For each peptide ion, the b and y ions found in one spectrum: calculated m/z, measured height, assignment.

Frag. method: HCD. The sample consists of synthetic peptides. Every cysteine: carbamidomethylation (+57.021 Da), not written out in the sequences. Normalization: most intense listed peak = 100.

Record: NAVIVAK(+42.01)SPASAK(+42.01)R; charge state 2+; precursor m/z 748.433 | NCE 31
175.119	7	y(1)
186.087	25	b(2)
285.156	100	b(3)
345.224	3	y(2)
398.240	34	b(4)
416.262	3	y(3)
497.308	9	b(5)
500.283	2	y(9)²⁺
503.294	4	y(4)
568.345	5	b(6)
574.331	2	y(5)
671.383	60	y(6)
738.451	3	b(7)
758.416	74	y(7)
825.483	2	b(8)
928.521	54	y(8)
999.558	96	y(9)
1080.605	2	b(11)
1098.627	94	y(10)
1211.711	57	y(11)
1310.779	4	y(12)

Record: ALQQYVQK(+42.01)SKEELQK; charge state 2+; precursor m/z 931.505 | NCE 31
147.113	20	y(1)
185.128	24	b(2)
275.171	16	y(2)
313.187	26	b(3)
388.255	25	y(3)
441.246	40	b(4)
517.298	19	y(4)
604.309	62	b(5)
711.385	45	y(11)²⁺
774.436	39	y(6)
775.415	19	y(12)²⁺
831.436	17	b(7)
839.444	60	y(13)²⁺
861.468	100	y(7)
1031.573	94	y(8)
1159.632	78	y(9)
1258.700	94	y(10)
1421.763	76	y(11)
1474.754	19	b(12)
1549.822	25	y(12)

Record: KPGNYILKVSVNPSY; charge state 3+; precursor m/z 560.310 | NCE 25
182.081	69	y(1)
226.155	2	b(2)
269.113	6	y(2)
337.187	4	b(6)²⁺
366.166	45	y(3)
457.777	1	b(8)²⁺
480.209	3	y(4)
507.311	3	b(9)²⁺
550.827	3	b(10)²⁺
600.361	15	b(11)²⁺
657.382	100	b(12)²⁺
673.367	3	b(6)
705.909	2	b(13)²⁺
749.425	37	b(14)²⁺
786.451	4	b(7)

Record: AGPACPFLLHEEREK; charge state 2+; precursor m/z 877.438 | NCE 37
226.119	42	b(3)
297.156	34	b(4)
432.257	14	y(3)
457.186	13	b(5)
561.299	18	y(4)
600.822	3	y(9)²⁺
649.349	11	y(10)²⁺
690.342	18	y(5)
729.364	11	y(11)²⁺
813.409	16	y(13)²⁺
827.401	45	y(6)
940.485	44	y(7)
1053.569	20	y(8)
1200.637	13	y(9)
1297.690	100	y(10)
1457.721	11	y(11)